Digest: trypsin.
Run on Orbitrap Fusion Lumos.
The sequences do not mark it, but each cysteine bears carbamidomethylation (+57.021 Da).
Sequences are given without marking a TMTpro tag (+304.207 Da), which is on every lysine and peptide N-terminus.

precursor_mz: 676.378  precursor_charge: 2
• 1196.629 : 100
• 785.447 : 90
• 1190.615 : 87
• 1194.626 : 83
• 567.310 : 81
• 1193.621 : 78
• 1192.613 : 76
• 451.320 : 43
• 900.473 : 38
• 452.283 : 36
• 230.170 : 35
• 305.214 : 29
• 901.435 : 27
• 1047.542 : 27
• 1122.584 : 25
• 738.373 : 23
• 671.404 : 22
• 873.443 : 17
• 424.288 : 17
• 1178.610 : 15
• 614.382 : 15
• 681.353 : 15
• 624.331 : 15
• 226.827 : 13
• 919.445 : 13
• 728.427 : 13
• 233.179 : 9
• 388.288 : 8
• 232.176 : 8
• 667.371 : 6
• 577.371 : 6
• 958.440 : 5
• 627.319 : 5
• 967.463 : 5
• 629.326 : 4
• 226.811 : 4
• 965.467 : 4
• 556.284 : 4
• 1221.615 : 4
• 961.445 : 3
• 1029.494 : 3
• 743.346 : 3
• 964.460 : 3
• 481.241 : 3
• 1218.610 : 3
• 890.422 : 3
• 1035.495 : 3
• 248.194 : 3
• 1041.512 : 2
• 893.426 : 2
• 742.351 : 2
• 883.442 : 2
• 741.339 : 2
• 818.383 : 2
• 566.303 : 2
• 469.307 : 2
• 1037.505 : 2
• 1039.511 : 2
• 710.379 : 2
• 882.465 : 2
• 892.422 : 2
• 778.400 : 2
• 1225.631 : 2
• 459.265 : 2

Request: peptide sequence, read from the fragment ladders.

With a charge of 2+, the precursor at m/z 676.378 amounts to 1350.741 Da as a neutral molecule.

The y series is read from the C-terminus and starts from water plus a proton (19.018):
y1 451.320: +432.302 = K(+304.21)
y2 614.382: +163.062 = Y
y3 671.404: +57.022 = G
y4 728.427: +57.023 = G
y5 785.447: +57.020 = G
y6 900.473: +115.026 = D
MH+ exceeds the last y ion by 451.28, corresponding to F with the terminal +304.21

Reading the b ions from the N-terminus, with a proton (1.007) as the start:
b1 452.283: +451.276 = F with the terminal +304.21
b2 567.310: +115.027 = D
b3 624.331: +57.021 = G
b4 681.353: +57.022 = G
b5 738.373: +57.020 = G
b6 901.435: +163.062 = Y
Taking water and the last b ion from MH+ leaves 432.30 = K(+304.21)

For the matched peptide, FDGGGYK, the calculated mass is 1350.743 Da.

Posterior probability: 99%
Marked peaks: 785.447 [y5]; 567.310 [b2]; 451.320 [y1]; 900.473 [y6]; 452.283 [b1]; 305.214 [cleaved tag]; 901.435 [b6]; 738.373 [b5]; 671.404 [y3]; 873.443 [a6]; 424.288 [a1]; 614.382 [y2]; 681.353 [b4]; 624.331 [b3]; 728.427 [y4]; 667.371 [parent-H2O²⁺]; 710.379 [a5]; 882.465 [y6-H2O]